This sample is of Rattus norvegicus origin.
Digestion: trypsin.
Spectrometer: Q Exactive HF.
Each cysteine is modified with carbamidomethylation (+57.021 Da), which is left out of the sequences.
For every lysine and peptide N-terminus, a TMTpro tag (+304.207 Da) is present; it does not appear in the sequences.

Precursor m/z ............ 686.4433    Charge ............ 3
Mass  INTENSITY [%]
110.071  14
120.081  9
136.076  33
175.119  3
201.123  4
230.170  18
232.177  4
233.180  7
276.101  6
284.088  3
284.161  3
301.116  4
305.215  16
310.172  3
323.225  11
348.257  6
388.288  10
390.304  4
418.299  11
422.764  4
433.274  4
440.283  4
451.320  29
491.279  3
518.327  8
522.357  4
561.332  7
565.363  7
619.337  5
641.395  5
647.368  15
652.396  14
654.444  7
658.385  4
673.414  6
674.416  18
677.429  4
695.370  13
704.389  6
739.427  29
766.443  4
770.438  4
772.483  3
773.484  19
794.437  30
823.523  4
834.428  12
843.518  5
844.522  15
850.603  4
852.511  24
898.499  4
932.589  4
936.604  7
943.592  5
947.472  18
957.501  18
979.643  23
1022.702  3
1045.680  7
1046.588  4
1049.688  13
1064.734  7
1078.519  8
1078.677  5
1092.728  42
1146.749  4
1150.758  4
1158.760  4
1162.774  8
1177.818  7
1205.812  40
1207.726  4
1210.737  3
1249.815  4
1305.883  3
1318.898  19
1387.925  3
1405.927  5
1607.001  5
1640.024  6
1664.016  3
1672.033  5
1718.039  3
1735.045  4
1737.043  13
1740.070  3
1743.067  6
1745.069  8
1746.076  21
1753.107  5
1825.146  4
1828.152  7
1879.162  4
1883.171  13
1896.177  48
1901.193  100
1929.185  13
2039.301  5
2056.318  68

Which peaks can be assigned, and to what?
ion	m/z
y1 +K	451.320
y2 +N	565.363
y3 +S	652.396
y4 +S	739.427
y5 +L	852.511
y7 +LI	1078.677
y8 +E	1207.726
y9 +K	1640.024
b1 +L	418.299
b2 +K	850.603
b3 +E	979.643
b4 +L	1092.728
b5 +I	1205.812
b6 +L	1318.898
b7 +S	1405.927
b9 +SN	1607.001
b7-H2O	1387.925
a1	390.304
a4	1064.734
a5	1177.818
cleaved tag	305.215

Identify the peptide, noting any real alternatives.
LKELILSSNK, 99%